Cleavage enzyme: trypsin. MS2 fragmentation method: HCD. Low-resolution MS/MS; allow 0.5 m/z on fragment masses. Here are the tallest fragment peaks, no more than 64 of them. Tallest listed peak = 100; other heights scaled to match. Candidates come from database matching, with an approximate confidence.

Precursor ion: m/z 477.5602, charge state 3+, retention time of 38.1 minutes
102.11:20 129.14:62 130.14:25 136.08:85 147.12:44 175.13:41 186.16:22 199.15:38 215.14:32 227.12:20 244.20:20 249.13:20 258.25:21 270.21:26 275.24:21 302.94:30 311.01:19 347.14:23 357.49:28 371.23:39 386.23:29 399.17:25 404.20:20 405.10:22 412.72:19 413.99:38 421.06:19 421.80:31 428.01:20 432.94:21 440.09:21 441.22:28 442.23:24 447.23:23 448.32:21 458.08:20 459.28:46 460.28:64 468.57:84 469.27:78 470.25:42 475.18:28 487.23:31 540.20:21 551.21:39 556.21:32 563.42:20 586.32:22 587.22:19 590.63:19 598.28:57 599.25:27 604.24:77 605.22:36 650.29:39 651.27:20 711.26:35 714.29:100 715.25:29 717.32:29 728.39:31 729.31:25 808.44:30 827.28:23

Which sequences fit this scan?
KM(+15.99)AQELYM(+15.99)EQK (confident)

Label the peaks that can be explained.
129.14 (y1-H2O) | 136.08 (imm(Y)) | 147.12 (y1) | 275.24 (y2) | 302.94 (b5++) | 347.14 (b3) | 357.49 (y5++) | 404.20 (y3) | 413.99 (y6++) | 447.23 (a4) | 475.18 (b4) | 551.21 (y4) | 604.24 (b5) | 605.22 (b5 M+1) | 714.29 (y5) | 715.25 (y5 M+1) | 717.32 (b6) | 827.28 (y6)